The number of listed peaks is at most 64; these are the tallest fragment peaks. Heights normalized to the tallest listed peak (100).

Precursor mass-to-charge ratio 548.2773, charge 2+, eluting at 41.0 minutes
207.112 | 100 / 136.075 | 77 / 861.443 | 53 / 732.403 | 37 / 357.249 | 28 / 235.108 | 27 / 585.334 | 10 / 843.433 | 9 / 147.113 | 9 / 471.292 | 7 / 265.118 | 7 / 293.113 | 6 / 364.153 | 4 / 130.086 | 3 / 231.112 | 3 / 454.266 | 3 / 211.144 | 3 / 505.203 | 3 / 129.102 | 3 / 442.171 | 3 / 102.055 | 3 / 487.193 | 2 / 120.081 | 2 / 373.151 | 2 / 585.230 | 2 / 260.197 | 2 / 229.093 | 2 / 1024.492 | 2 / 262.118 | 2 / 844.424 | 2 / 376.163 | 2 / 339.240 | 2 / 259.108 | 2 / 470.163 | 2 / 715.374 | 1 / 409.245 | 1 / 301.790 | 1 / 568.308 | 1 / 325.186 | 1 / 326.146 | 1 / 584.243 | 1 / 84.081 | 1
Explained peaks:
147.113,y1
260.197,y2
357.249,y3
471.292,y4
585.334,y5
732.403,y6
861.443,y7
235.108,b2
364.153,b3
129.102,y1-H2O
130.086,y1-NH3
339.240,y3-H2O
454.266,y4-NH3
568.308,y5-NH3
715.374,y6-NH3
843.433,y7-H2O
844.424,y7-NH3
207.112,a2
211.144,int PL
229.093,int NN
262.118,int FN
265.118,int YE-CO
293.113,int YE
325.186,int NPL
326.146,int NNP
376.163,int FNN
505.203,int EFNN
84.081,imm K-NH3
102.055,imm E
120.081,imm F
136.075,imm Y
Candidate peptides:
1. AYEFNNPLK 99%
Modifications: none
Error: +0.4 ppm
Explained intensity: 95%
Bonds covered: 7 of 8
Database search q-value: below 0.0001
Protein: Alpha-mannosidase (SMACR_00353, A0A8S8ZHH8)
Protein positions: 957-965
Protein's organism: Sordaria macrospora
Observed mass: 1094.540 Da
Order not shown by the fragments: A1-Y2

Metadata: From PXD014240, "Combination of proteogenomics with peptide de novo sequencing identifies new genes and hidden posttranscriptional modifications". The sample was prepared from Sordaria macrospora. The sample was digested using trypsin.